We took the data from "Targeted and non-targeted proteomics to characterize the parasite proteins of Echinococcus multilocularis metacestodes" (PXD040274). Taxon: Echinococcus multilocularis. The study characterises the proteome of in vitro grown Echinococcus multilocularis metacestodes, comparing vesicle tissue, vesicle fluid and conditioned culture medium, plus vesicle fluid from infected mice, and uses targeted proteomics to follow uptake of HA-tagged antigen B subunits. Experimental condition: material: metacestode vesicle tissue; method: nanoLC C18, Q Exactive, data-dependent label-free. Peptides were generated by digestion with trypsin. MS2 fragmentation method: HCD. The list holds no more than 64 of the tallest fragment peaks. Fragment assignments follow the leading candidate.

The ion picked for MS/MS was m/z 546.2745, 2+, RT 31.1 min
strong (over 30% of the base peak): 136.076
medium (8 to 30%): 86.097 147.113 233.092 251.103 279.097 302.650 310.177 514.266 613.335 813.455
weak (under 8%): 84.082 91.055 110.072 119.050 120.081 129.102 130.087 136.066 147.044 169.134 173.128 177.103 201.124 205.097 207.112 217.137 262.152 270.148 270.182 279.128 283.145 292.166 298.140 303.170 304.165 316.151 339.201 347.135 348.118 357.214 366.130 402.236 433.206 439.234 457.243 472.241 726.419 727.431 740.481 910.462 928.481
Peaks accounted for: 147.113 y1, 310.177 y2, 457.243 y3, 514.266 y4, 613.335 y5, 726.419 y6, 813.455 y7, 928.481 y8, 279.097 b2, 366.130 b3, 129.102 y1-H2O, 130.087 y1-NH3, 292.166 y2-H2O, 439.234 y3-H2O, 910.462 y8-H2O, 348.118 b3-H2O, 251.103 a2, 173.128 SL-CO internal, 177.103 GF-CO internal, 201.124 SL internal, 205.097 GF internal, 270.182 LVG internal, 298.140 DSL-H2O internal, 304.165 VGF internal, 316.151 DSL internal, 357.214 SLVG internal, 84.082 immonium K-NH3, 86.097 immonium L/I, 120.081 immonium F, 136.076 immonium Y
Putative peptide: YDSLVGFYK - confident, 99%
Modifications: none | Bond coverage: 8 of 8 | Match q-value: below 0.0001 | Source protein: Adenylosuccinate synthetase (EmuJ_001056900, A0A068YL28) | Residues: 155-163 | Neutral mass: 1090.534 Da | Residues whose order the peaks leave open: none